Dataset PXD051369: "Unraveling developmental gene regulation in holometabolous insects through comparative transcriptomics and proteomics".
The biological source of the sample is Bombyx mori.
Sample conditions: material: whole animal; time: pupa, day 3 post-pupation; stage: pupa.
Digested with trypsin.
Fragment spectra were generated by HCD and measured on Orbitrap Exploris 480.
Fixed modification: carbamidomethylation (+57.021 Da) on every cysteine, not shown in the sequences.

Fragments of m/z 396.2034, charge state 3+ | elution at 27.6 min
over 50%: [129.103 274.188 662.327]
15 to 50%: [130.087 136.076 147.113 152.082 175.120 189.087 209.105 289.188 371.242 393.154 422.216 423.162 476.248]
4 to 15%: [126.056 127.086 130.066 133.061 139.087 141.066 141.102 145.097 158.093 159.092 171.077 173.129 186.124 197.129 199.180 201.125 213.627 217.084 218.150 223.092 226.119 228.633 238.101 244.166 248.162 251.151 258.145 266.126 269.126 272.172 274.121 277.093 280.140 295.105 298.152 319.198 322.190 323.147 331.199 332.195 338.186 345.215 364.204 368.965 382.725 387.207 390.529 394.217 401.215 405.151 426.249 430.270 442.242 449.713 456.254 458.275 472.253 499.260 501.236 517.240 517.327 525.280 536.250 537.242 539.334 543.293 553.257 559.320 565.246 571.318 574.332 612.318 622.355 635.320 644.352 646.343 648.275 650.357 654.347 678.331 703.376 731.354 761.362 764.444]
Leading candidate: (ac)-HDQPQLHAAK
Assignment confidence: 0.70
Lower-ranked matches: n/a
Observed mass: 1185.588 Da
Peak identities:
m/z 129.10: y(1)-H2O
m/z 130.09: y(1)-NH3
m/z 145.10: y(3)++
m/z 147.11: y(1)
m/z 152.08: a(1)
m/z 201.13: y(2)-NH3
m/z 213.63: y(4)++
m/z 218.15: y(2)
m/z 277.09: b(2)-H2O
m/z 280.14: int. HAA
m/z 289.19: y(3)
m/z 295.11: b(2)
m/z 322.19: int. LHA
m/z 382.73: y(7)++
m/z 390.53: prec-NH3+++
m/z 405.15: b(3)-H2O
m/z 423.16: b(3)
m/z 426.25: y(4)
m/z 449.71: b(7)++
m/z 539.33: y(5)
m/z 648.28: b(5)
m/z 650.36: y(6)-NH3
m/z 761.36: b(6)
m/z 764.44: y(7)